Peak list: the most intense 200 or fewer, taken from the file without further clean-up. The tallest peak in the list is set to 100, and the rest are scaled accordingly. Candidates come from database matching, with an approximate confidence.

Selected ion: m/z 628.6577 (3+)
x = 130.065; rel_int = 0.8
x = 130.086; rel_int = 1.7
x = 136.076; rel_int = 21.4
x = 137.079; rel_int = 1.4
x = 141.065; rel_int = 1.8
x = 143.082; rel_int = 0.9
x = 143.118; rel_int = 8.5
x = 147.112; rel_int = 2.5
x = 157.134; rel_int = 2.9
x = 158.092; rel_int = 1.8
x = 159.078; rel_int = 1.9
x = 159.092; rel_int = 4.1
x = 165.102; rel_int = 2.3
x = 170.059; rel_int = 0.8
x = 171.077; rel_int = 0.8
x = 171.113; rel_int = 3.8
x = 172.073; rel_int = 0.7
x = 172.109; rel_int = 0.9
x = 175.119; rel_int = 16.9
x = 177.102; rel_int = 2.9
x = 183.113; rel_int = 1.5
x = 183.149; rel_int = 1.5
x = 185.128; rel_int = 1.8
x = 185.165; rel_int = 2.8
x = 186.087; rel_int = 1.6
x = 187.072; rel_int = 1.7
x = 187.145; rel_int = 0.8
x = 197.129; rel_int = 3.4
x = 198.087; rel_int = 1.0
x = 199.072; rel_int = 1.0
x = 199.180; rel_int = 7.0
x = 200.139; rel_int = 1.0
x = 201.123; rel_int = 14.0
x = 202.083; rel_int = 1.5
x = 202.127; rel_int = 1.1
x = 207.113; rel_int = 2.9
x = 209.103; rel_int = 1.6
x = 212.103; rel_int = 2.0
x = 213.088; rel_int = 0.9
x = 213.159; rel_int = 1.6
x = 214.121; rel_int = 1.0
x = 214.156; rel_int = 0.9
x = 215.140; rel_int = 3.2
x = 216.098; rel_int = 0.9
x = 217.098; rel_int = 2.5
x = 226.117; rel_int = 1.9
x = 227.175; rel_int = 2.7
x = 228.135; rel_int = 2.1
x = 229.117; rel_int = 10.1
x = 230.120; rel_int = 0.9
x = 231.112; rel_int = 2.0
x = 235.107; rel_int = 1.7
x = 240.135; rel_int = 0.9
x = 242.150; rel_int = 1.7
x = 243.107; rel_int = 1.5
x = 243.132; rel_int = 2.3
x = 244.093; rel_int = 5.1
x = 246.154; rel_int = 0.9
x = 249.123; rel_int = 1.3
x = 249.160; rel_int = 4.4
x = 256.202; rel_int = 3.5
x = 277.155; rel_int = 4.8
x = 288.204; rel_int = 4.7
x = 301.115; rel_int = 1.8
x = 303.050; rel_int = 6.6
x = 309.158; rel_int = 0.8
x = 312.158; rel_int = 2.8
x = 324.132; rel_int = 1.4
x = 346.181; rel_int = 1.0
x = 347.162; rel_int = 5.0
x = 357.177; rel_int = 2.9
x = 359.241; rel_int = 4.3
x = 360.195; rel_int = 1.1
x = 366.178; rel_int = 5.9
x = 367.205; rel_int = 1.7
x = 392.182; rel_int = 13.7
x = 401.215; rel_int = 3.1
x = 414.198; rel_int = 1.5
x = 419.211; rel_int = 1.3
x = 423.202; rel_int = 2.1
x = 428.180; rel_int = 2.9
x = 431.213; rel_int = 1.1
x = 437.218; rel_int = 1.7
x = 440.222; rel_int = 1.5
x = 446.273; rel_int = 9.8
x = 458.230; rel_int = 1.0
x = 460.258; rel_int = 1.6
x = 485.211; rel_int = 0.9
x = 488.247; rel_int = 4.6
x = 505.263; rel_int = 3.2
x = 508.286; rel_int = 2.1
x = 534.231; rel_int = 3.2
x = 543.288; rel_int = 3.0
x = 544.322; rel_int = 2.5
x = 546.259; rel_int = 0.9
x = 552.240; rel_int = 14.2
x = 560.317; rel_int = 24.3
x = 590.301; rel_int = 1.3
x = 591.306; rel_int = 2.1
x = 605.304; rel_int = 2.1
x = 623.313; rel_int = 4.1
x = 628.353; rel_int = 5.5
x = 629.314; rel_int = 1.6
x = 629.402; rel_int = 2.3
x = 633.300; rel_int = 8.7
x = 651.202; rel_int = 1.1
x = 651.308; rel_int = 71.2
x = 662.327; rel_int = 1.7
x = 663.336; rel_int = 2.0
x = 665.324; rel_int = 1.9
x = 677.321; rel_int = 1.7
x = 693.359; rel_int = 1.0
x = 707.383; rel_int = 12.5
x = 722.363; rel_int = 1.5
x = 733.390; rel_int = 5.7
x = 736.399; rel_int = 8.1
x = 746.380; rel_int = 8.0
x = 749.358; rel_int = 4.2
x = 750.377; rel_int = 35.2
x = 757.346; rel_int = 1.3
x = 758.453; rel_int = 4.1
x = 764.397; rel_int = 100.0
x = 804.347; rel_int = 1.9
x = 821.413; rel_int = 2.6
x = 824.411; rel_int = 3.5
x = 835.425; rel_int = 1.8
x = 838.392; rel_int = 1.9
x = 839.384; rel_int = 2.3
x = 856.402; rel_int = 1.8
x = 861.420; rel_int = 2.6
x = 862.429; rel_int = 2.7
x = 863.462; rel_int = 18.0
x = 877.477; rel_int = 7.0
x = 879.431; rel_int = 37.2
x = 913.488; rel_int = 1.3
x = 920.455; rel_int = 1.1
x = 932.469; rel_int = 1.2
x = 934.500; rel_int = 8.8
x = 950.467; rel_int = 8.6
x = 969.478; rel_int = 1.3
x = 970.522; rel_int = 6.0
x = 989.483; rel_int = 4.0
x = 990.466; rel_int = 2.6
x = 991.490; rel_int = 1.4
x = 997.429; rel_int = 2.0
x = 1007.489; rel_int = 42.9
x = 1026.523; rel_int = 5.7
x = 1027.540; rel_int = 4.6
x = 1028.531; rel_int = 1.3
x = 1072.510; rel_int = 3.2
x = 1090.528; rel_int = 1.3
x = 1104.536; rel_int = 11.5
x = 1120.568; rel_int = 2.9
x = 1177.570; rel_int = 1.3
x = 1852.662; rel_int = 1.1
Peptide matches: {"EVHADVLIGADGFNSAIR": "99%"}
Formula: C82H130N24O27; Intensity explained: 63%; Bond coverage: 16 of 17; Neutral mass: 1882.951 Da; Order not fixed by the main ion series: E1-V2
Fragment ions: 175.12: y1; 288.20: y2; 359.24: y3; 446.27: y4; 560.32: y5; 707.38: y6; 879.43: y8; 440.22: y8^2; 950.47: y9; 1007.49: y10; 229.12: b2; 366.18: b3; 437.22: b4; 552.24: b5; 651.31: b6; 764.40: b7; 877.48: b8; 934.50: b9; 1120.57: b11; 1177.57: b12; 158.09: y1-NH3; 543.29: y5-NH3; 861.42: y8-H2O; 431.21: y8-H2O^2; 932.47: y9-H2O; 989.48: y10-H2O; 990.47: y10-NH3; 419.21: b4-H2O; 534.23: b5-H2O; 633.30: b6-H2O; 746.38: b7-H2O; 201.12: a2; 623.31: a6; 736.40: a7; 141.07: int SA-H2O; 143.12: int IG-CO; 157.13: int AI-CO; 159.08: int SA; 171.11: int IG; 185.13: int AI; 185.17: int VL-CO; 187.07: int AD; 199.18: int LI-CO; 202.08: int NS; 209.10: int HA; 213.16: int VL; 227.18: int LI; 242.15: int IGA; 244.09: int GAD; 301.12: int GADG; 324.13: int HAD; 357.18: int IGAD; 423.20: int VHAD; 202.13: a2+i; 230.12: b2+i; 862.43: y8-H2O+i

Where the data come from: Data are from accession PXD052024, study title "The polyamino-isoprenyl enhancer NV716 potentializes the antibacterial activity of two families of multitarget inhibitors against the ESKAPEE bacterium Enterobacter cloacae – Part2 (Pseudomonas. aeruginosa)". The sample material stems from Pseudomonas aeruginosa BWHPSA046. Conditions of this sample: strain: PAO1; material: total cell lysate; extract: streptavidin enrichment of desthiobiotin-clicked proteins. Protein cleavage by trypsin. The data come from Q Exactive Plus. The software merged each recognised isotope cluster into one peak at charge 1.